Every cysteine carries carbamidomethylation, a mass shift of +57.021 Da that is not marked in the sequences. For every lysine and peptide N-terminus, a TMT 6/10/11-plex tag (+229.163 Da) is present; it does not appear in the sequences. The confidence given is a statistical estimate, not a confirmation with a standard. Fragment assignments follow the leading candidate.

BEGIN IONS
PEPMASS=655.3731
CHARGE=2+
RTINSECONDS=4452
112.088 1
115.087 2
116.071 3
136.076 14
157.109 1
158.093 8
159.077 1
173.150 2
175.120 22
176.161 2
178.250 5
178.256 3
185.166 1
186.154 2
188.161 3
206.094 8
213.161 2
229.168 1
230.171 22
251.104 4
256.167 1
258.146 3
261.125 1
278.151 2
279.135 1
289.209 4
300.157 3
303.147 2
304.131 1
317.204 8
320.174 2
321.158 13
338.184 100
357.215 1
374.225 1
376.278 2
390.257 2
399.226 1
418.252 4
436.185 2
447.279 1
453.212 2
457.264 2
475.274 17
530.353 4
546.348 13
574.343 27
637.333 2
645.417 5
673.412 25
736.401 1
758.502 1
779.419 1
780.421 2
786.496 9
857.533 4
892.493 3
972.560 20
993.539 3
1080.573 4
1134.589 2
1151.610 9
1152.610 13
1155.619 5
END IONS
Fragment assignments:
mz,ion
112.088,imm(R-NH3)
136.076,imm(Y)
157.109,y1-H2O
158.093,y1-NH3
159.077,internal TG
175.120,y1
185.166,internal VL-CO
213.161,internal VL
230.171,tag ion
256.167,internal GVV
258.146,internal TGV
289.209,a1
300.157,internal LAD
317.204,b1
320.174,y2-H2O
321.158,y2-NH3
338.184,y2
357.215,internal TGVV
390.257,a2
399.226,internal VLAD
418.252,b2
436.185,y3-NH3
447.279,a3
453.212,y3
457.264,b3-H2O
475.274,b3
546.348,a4
574.343,b4
637.333,y5
645.417,a5
673.412,b5
736.401,y6
758.502,a6
786.496,b6
857.533,b7
892.493,y8
972.560,b8
993.539,y9
Ranking:
  STGVVLADYR 0.99
Molecular formula: C55[13C]4H97N14[15N]O18 | Monoisotopic mass: 1308.7241 Da | Mass error: +5.8 ppm | Share of listed intensity explained: 81% | Cleavages seen: 9 of 9 | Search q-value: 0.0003 | Protein: Large ribosomal subunit protein uL10 (rplJ, B8G1V2) | Observed mass: 1308.732 Da

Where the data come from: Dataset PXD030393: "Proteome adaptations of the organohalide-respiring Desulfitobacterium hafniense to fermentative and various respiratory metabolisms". Sampled organism(s): Desulfitobacterium hafniense DCB-2. Experimental condition: strain: DCB-2; material: cells; extract: OFF-Gel peptide fraction; fraction: 07. Digestion of the proteins employed trypsin. MS2 spectra: HCD, acquired on Orbitrap Fusion Lumos.